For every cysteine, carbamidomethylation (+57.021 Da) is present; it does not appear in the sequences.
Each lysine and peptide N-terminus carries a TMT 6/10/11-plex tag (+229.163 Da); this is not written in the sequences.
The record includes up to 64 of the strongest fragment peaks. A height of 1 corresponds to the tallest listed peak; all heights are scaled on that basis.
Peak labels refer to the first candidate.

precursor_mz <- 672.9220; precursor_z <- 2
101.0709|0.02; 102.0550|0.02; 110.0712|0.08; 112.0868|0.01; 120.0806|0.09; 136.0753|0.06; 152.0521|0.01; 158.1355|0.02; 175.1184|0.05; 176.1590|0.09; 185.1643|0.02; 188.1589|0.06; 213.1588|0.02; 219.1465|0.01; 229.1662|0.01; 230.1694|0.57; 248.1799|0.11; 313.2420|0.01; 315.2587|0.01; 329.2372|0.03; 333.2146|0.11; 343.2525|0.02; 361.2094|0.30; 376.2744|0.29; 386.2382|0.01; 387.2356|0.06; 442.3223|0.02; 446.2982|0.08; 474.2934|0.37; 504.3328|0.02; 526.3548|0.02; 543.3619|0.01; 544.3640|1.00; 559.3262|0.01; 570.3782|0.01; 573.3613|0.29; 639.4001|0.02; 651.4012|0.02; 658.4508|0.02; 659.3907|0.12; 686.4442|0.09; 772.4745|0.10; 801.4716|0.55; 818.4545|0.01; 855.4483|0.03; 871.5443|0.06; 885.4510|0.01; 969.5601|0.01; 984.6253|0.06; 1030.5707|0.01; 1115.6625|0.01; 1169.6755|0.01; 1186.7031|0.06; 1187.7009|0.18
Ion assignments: y3 = 544.3640; tag ion = 230.1694; b5 = 801.4716; b2 = 474.2934; b1 = 361.2094; y1 = 376.2744; b3 = 573.3613; y4 = 659.3907; a1 = 333.2146; y5 = 772.4745; b4 = 686.4442; a2 = 446.2982; y7 = 984.6253; y6 = 871.5443; internal LV-CO = 185.1643; internal LV = 213.1588; y3-H2O = 526.3548; a4 = 658.4508; b7 = 969.5601
Interpretation: MLVIDPAK - 99%
Mods: only the fixed ones
Theoretical neutral mass: 1343.8252 Da
Precursor mass error: +3.1 ppm
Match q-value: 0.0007
Source protein: Stress-activated protein kinase JNK (NEMVEDRAFT_v1g128523, A7SR80)
Protein positions: 256-263
Species: Nematostella vectensis

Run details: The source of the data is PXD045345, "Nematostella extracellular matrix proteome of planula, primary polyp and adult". Organism: Nematostella vectensis. Recorded for this sample: material: decellularized mesoglea (extracellular matrix). Digestion protease: trypsin. Analysis was carried out on Q Exactive.